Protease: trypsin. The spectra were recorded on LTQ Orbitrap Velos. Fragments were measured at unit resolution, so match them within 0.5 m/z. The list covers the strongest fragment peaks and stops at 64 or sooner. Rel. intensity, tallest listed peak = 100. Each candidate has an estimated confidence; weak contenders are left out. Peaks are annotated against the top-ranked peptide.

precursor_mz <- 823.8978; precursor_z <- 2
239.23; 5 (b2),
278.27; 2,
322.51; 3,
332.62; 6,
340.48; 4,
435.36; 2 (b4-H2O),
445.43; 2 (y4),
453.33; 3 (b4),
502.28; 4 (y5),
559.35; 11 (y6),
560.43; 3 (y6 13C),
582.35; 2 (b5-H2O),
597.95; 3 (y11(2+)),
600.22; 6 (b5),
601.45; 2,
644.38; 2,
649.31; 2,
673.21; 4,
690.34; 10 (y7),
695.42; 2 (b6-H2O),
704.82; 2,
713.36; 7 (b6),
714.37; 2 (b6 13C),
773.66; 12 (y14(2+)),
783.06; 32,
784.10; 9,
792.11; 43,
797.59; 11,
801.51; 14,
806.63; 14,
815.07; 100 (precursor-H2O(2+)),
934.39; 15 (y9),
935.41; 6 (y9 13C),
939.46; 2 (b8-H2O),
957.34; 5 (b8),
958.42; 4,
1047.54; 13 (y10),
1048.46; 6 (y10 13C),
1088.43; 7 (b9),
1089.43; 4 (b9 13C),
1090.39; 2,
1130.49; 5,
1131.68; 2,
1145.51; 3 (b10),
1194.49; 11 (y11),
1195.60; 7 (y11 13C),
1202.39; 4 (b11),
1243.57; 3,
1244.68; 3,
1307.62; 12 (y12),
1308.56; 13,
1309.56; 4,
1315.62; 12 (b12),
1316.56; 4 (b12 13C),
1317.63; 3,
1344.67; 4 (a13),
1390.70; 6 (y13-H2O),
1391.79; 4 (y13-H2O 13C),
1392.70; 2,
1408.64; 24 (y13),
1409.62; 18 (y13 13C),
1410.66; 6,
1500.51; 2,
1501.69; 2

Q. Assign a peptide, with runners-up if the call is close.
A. THTLM(ox)LDEMGGIGQK
How sure: firm

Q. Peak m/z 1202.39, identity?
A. m/z 1202.39, ion b11, the first 11 residues (THTLMLDEMGG), charge 1+.